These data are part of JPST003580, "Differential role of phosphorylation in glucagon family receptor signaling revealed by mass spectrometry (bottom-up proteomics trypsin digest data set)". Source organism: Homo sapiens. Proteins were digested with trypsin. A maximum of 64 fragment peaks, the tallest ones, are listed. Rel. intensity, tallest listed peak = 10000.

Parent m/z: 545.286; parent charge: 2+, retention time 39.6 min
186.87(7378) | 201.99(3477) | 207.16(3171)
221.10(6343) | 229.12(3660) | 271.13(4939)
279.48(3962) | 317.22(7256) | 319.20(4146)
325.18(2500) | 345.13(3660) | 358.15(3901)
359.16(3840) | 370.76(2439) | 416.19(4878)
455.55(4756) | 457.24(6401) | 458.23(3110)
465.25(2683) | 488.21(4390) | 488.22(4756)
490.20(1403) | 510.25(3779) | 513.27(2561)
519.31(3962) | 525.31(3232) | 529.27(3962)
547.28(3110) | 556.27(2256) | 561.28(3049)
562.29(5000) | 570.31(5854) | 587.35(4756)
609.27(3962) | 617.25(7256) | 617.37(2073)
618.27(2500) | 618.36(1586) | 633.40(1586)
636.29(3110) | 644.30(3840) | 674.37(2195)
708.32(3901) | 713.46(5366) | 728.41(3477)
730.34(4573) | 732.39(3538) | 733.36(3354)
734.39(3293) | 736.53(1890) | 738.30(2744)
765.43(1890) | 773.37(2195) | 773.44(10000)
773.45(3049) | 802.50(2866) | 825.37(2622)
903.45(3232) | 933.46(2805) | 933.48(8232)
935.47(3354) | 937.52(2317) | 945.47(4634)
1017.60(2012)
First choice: [+57.0215]-VC[+57.0215]VIDEIGK
Assignment confidence: good
Competing matches: nothing close
Explained intensity: 19% | Backbone bonds with an ion: 6 of 8 | Species: Homo sapiens | Measured neutral mass: 1088.557 Da
What each peak is: 773.44 (y7), 933.48 (y8), 317.22 (y3), 416.19 (b3), 529.27 (b4), 644.30 (b5), 458.23 (y8-H2O^2), 561.28 (y5), 674.37 (y6)